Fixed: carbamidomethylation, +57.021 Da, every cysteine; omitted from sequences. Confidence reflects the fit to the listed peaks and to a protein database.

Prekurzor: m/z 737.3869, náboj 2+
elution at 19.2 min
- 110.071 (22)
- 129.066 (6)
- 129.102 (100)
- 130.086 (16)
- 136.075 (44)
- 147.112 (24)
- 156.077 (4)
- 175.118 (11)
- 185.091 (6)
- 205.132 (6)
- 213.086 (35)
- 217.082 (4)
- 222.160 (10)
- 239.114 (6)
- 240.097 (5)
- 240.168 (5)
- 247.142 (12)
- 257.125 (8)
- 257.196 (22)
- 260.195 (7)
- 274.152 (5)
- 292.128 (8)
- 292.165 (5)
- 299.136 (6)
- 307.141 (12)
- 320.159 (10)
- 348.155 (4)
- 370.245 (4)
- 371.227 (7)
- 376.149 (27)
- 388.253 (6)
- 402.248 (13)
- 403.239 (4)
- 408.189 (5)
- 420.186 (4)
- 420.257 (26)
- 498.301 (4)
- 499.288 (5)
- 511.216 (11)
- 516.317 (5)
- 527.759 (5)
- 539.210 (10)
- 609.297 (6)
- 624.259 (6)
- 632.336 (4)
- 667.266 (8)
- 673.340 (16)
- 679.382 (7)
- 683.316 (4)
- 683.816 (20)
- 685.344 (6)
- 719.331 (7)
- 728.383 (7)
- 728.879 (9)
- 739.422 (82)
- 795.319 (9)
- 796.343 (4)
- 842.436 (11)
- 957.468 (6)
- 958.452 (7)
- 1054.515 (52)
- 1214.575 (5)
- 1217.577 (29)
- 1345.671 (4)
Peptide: KKYPDYYQQIK
Assignment confidence: secure, 99%
Alternatives: nothing close
PTMs: none
Chemical formula: C70H104N16O19
Calculated mass: 1472.7664 Da
Mass error: -4.8 ppm
Explained intensity: 65%
Bonds covered: 8 of 10
Protein: Protein polybromo-1 (PBRM1, Q86U86)
Residues: 415-425
Protein's organism: Homo sapiens
Explained peaks: 147.112 [y_1] | 260.195 [y_2] | 388.253 [y_3] | 842.436 [y_6] | 957.468 [y_7] | 1054.515 [y_8] | 527.759 [y_8^2+] | 1217.577 [y_9] | 609.297 [y_9^2+] | 1345.671 [y_10] | 673.340 [y_10^2+] | 257.196 [b_2] | 420.257 [b_3] | 632.336 [b_5] | 1214.575 [b_9] | 129.102 [y_1-H2O] | 130.086 [y_1-NH3] | 370.245 [y_3-H2O] | 371.227 [y_3-NH3] | 498.301 [y_4-H2O] | 499.288 [y_4-NH3] | 240.168 [b_2-NH3] | 402.248 [b_3-H2O] | 728.383 [parent-H2O^2+] | 728.879 [parent-NH3^2+] | 185.091 [internal PD-CO] | 213.086 [internal PD] | 257.125 [internal QQ] | 292.128 [internal YQ] | 292.165 [internal KY] | 376.149 [internal YPD] | 420.186 [internal YQQ] | 539.210 [internal YPDY] | 667.266 [internal PDYYQ] | 136.075 [Y immonium]

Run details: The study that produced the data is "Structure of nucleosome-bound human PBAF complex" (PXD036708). The sample was prepared from Homo sapiens. Sample details: strain: Expi293F; material: purified recombinant PBAF complex bound to acetylated nucleosome; treatment: DSS cross-linking with ADP-BeF3. Proteins were cut into peptides with trypsin. The spectra come from Q Exactive, and fragmentation was by HCD.